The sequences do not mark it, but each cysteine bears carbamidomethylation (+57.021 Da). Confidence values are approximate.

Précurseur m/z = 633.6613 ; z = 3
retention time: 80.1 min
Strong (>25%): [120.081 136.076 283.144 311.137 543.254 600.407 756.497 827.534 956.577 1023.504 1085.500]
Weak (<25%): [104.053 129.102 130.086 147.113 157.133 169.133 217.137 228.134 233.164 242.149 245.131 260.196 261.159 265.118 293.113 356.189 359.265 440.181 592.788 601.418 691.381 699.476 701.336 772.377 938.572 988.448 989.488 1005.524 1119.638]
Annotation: 120.08 Imm-F | 136.08 Imm-Y | 1085.50 y9 | 543.25 y9²⁺ | 701.34 y5 | 988.45 y8 | 772.38 y6 | 592.79 y10²⁺ | 356.19 b4 | 242.15 b3
Suggested sequence: AGLNVLFVPSEAPYHER
Confidence in the match: good
Mods: none | Mass error: -3.5 ppm | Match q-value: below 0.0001 | Neutral mass: 1897.962 Da | Order taken from the database: A1-L3, V5-F7, S10-E11, P13-R17
Further peaks fit a co-eluting peptide: FYEAGVGAIVLK (2+), giving 147.11 y1 | 260.20 y2 | 311.14 b2 | 359.27 y3 | 440.18 b3 | 600.41 y6 | 699.48 y7 | 756.50 y8 | 827.53 y9 | 956.58 y10 | 1119.64 y11

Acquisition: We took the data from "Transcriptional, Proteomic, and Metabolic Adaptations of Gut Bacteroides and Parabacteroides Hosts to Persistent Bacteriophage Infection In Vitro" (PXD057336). The protease here was trypsin. The fragmentation method was HCD, and the measurements were made on Orbitrap Exploris 480.